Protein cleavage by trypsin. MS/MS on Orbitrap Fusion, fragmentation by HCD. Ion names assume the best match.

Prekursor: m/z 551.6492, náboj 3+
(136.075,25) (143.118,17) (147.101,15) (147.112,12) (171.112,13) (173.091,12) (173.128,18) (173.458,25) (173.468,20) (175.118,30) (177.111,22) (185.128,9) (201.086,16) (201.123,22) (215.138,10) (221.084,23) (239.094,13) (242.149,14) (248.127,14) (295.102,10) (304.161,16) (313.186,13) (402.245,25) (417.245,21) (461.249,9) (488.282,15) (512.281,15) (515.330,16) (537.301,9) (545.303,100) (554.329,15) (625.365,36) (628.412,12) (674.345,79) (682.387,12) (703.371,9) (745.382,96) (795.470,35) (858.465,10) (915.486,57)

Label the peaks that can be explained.
143.118 -> a2, 171.112 -> b2, 173.091 -> internal AE-CO, 175.118 -> y1, 185.128 -> internal IA, 201.086 -> internal AE, 242.149 -> internal GIA, 304.161 -> y2, 313.186 -> internal QAL, 417.245 -> y3, 488.282 -> y4, 537.301 -> b6-NH3, 545.303 -> y5, 554.329 -> b6, 625.365 -> b7, 674.345 -> y6, 745.382 -> y7, 795.470 -> b9, 858.465 -> y8, 915.486 -> y9

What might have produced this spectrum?
IGIAAQALGLAEGALER (99%)

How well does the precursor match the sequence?
Using the theoretical m/z of 551.6492, one obtains an error of 0.0 ppm.

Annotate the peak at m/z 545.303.
The signal at m/z 545.303 is annotated y5: the last 5 residues (GALER), charge 1+.

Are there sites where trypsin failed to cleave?
Missed sites: 0.

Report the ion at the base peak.
m/z 545.303, ion y5, the last 5 residues (GALER), charge 1+.